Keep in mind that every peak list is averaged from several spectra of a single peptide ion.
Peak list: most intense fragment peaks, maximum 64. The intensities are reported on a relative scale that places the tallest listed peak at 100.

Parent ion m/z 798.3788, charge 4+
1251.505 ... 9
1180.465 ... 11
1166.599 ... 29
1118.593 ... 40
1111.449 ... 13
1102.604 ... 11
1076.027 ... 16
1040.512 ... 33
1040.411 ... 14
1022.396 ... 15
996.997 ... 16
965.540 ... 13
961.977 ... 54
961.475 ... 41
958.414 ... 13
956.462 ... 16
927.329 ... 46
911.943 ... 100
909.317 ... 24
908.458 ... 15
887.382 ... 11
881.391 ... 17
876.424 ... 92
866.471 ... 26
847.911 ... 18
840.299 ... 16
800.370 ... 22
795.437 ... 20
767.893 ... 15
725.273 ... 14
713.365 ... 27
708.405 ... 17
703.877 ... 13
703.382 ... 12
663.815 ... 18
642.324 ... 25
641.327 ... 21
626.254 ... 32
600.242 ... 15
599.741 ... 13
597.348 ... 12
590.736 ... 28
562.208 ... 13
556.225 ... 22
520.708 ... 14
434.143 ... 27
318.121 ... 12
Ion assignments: 562.208 b5; 641.327 y18(3+); 703.382 y13(2+); 703.877 y13(2+)+i; 708.405 y6; 725.273 b6; 767.893 y14(2+); 795.437 y7; 840.299 b7; 847.911 y15(2+); 866.471 y8; 876.424 y16(2+); 909.317 b8-H2O; 911.943 y17(2+); 927.329 b8; 961.475 y18(2+); 961.977 y18(2+)+i; 965.540 y9; 996.997 y19(2+); 1022.396 b9-H2O; 1040.411 b9; 1040.512 y20(2+); 1076.027 y21(2+); 1102.604 y10; 1111.449 b10; 1180.465 b11-H2O; 1251.505 b12-H2O
Candidate: ADLM(ox)DYDSIASAVAGC(cam)EGVFHVASPVLSHR - 99%
Mods: oxidation on M4 and carbamidomethylation on C16
Calculated mass: 3189.4859 Da
Bond coverage: 18 of 29
Stretches of unproven order: A1-D5, G18-F20, P25-R30

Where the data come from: The sample comes from Zea mays. The data were collected using CID fragmentation.